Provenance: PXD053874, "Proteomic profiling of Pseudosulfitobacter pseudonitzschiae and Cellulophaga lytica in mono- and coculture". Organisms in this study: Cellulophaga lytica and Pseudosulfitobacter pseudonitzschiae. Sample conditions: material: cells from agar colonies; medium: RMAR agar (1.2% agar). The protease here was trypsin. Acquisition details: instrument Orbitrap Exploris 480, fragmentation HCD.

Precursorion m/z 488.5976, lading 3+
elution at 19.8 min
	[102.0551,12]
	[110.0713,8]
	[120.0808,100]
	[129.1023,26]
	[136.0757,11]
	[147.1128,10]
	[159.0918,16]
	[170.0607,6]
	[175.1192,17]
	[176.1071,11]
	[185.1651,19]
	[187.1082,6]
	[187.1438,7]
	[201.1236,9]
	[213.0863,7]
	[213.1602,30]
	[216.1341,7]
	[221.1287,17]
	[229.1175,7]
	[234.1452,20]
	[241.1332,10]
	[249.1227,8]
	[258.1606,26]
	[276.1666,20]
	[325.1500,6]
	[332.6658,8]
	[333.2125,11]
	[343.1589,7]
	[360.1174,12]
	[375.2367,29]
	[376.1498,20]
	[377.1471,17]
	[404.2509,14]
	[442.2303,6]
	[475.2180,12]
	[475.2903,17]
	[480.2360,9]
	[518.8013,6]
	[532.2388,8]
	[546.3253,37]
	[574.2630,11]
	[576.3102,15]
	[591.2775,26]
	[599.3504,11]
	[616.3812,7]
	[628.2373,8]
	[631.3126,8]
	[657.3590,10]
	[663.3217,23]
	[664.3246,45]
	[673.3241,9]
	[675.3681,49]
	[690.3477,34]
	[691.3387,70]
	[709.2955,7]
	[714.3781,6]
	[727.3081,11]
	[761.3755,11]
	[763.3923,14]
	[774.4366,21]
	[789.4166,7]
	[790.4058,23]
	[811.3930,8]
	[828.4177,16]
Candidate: SKPDYVVEAAAVSK, probability 0.99
Monoisotopic mass: 1462.7668 Da; Precursor mass error: +2.9 ppm; Bonds covered: 10 of 13; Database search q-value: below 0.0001; Source protein: Aldehyde dehydrogenase (Pyrroloquinoline-quinone) (Celly_1798, F0RBY7); Position in protein: 400-413; Organism: Cellulophaga lytica
Assigned peaks:
| m/z | ion |
|---|---|
| 147.1128 | y1 |
| 234.1452 | y2 |
| 333.2125 | y3 |
| 404.2509 | y4 |
| 475.2903 | y5 |
| 546.3253 | y6 |
| 675.3681 | y7 |
| 774.4366 | y8 |
| 216.1341 | b2 |
| 591.2775 | b5 |
| 690.3477 | b6 |
| 789.4166 | b7 |
| 129.1023 | y1-H2O |
| 657.3590 | y7-H2O |
| 673.3241 | b6-NH3 |
| 343.1589 | internal EAAA |
| 376.1498 | internal PDY |
| 475.2180 | internal PDYV |
| 102.0551 | E immonium |
| 136.0757 | Y immonium |
Probably mixed in: WVDGSGLSR (2+, m/z 488.75): y1 175.1192, y3 375.2367, y6 576.3102, y7 691.3387, y8 790.4058